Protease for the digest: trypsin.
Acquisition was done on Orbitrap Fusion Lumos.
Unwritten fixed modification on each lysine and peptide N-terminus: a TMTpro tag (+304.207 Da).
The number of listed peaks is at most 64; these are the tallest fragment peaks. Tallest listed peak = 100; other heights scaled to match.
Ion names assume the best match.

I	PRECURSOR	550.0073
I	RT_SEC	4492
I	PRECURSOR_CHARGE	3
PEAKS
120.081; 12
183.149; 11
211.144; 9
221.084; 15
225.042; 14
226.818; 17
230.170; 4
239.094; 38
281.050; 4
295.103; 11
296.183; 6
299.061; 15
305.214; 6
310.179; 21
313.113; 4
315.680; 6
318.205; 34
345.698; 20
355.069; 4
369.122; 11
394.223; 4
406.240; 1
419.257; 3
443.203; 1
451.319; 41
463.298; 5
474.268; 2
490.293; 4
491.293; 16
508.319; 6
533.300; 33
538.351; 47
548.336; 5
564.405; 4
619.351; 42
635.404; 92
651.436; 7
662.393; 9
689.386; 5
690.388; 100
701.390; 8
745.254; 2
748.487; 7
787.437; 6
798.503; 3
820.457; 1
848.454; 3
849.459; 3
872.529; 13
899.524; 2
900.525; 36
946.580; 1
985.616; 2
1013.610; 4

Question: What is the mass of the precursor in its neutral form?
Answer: 1647.000 Da, found by subtracting 1.00728 from the m/z and multiplying the difference by 3.

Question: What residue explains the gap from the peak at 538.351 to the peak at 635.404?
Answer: For a gap of 97.053, the match is proline (P), with residue mass 97.053.

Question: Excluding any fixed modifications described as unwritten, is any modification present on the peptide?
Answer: No, there is none to report.

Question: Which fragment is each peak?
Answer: 183.149 internal PI-CO, 211.144 internal PI, 305.214 cleaved tag, 318.205 y3++, 451.319 y1, 463.298 a1, 491.293 b1, 538.351 y2, 619.351 b2, 635.404 y3, 662.393 a3, 690.388 b3, 748.487 y4, 787.437 b4, 872.529 a5, 900.525 b5, 985.616 a6, 1013.610 b6

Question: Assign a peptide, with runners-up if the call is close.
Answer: WQAPIIPSK, confident
Further peaks fit a co-eluting peptide: NNPAFFSIK [z=3] - 533.300 b2, 564.405 y2, 651.436 y3, 701.390 b4, 798.503 y4, 848.454 b5